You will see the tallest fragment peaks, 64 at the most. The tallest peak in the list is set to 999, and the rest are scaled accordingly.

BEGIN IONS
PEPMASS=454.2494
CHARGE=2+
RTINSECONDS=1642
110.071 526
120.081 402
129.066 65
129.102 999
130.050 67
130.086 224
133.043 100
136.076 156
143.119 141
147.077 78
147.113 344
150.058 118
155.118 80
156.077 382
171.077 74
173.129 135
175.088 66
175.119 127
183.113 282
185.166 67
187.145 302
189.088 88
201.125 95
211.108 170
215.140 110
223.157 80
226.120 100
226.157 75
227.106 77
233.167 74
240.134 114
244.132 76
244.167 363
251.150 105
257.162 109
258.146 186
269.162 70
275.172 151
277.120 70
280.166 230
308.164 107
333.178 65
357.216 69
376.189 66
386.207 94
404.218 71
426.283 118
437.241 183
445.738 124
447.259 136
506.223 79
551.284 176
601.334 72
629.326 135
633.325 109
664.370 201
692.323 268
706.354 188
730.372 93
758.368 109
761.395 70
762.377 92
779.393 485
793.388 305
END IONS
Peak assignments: 147.113: y1 +K; 275.172: y2 +Q; 404.218: y3 +E; 551.284: y4 +F; 664.370: y5 +L; 779.393: y6 +D; 244.132: b2 +KD; 357.216: b3 +L; 633.325: b5 +FE; 761.395: b6 +Q; 129.102: y1-H2O; 130.086: y1-NH3; 257.162: y2-H2O; 258.146: y2-NH3; 386.207: y3-H2O; 762.377: y6-NH3; 226.120: b2-H2O; 227.106: b2-NH3; 308.164: b5-H2O^2+; 445.738: precursor-NH3^2+; 376.189: int DLF; 120.081: immonium F
Call: KDLFEQK
Match probability: 99%
Modifications: none; Elemental formula: C41H66N10O13; Theoretical neutral mass: 906.4811 Da; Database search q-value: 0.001; Precursor neutral mass: 906.484 Da; Order taken from the database: none

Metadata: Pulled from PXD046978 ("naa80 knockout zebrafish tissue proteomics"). The sample was taken from Danio rerio. Zebrafish carrying CRISPR knockout alleles of naa80, the actin N-terminal acetyltransferase, were used to test whether Naa80 acetylates actins in vivo. Skeletal muscle, heart and gut from wild-type, heterozygous and homozygous (two allele) adult fish were analysed by shotgun proteomics to read actin N-terminal acetylation status. The sample: material: gut; genotype: wild type. The peptides come from proteins digested with trypsin. These are HCD spectra acquired on Orbitrap Exploris 480.